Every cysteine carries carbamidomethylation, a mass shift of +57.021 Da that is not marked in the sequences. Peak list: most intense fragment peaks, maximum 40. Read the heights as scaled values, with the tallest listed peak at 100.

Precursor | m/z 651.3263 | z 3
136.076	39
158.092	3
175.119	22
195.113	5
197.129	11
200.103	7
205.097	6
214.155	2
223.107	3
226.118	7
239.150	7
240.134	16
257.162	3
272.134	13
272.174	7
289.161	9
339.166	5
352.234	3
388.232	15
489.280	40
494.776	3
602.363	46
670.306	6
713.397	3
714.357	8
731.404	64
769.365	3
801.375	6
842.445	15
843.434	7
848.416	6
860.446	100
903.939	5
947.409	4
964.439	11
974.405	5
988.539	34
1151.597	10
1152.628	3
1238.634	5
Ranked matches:
#1 KQLNS(fo)DSYKEELTVNR: 75%
#2 KQLNSDS(fo)YKEELTVNR: 10%
Positional isomers that this scan does not fully resolve.
Precursor neutral mass: 1950.957 Da
Assignments, taking the likeliest candidate: y1 (175.119), y2 (289.161), y3 (388.232), y4 (489.280), y5 (602.363), y6 (731.404), y7 (860.446), y8 (988.539), y8^2 (494.776), y9 (1151.597), y10 (1238.634), y14^2 (848.416), b2 (257.162), b7 (801.375), b8 (964.439), y1-17 (158.092), y2-17 (272.134), y6-18 (713.397), y7-18 (842.445), y7-17 (843.434), y15-17^2 (903.939), b2-18 (239.150), b2-17 (240.134), b3-18 (352.234), b8-17 (947.409), imm Y (136.076)

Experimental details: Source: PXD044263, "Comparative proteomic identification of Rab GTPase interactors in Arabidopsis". The sample comes from Arabidopsis thaliana. Sample conditions: strain: Col-0; material: roots; treatment: naphthyl acetic acid; dose: 5 µM; time: 3 days after treatment (17 days growth); medium: 0.3x Murashige and Skoog, 1% sucrose, liquid; extract: anti-GFP co-immunoprecipitation of crosslinked microsomes. The proteins were cleaved with trypsin. Instrument used: Q Exactive.